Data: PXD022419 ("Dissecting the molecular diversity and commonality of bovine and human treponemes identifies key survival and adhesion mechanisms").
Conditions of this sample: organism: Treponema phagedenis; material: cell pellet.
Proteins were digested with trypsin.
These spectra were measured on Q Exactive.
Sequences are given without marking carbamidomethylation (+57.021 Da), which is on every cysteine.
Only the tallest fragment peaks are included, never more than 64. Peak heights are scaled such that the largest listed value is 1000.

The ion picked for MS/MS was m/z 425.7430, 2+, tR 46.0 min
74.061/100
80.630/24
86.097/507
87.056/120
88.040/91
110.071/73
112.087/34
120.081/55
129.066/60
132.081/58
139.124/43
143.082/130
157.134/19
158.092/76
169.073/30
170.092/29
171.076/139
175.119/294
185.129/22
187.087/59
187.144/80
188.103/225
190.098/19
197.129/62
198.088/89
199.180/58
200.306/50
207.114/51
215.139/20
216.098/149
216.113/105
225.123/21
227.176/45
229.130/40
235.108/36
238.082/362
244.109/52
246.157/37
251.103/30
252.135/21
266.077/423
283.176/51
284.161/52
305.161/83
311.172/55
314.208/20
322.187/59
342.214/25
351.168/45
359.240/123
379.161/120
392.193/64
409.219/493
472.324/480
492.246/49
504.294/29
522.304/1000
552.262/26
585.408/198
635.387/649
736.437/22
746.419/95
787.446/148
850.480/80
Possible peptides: {"NTLLSFR": 0.99}
Modifications: none
Calculated mass: 849.4709 Da
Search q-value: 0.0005
Stretches of unproven order: none
Ions assigned: 74.061 (immonium T), 86.097 (immonium L/I), 87.056 (a1), 112.087 (immonium R-NH3), 120.081 (immonium F), 158.092 (y1-NH3), 175.119 (y1), 187.144 (int(TL-CO)), 188.103 (a2), 197.129 (int(TL-H2O)), 198.088 (b2-H2O), 199.180 (int(LL-CO)), 207.114 (int(SF-CO)), 215.139 (int(TL)), 216.098 (b2), 227.176 (int(LL)), 235.108 (int(SF)), 305.161 (y2-NH3), 311.172 (b3-H2O), 314.208 (int(LLS)), 322.187 (y2), 392.193 (y3-NH3), 409.219 (y3), 504.294 (y4-H2O), 522.304 (y4), 635.387 (y5), 736.437 (y6), 850.480 (precursor)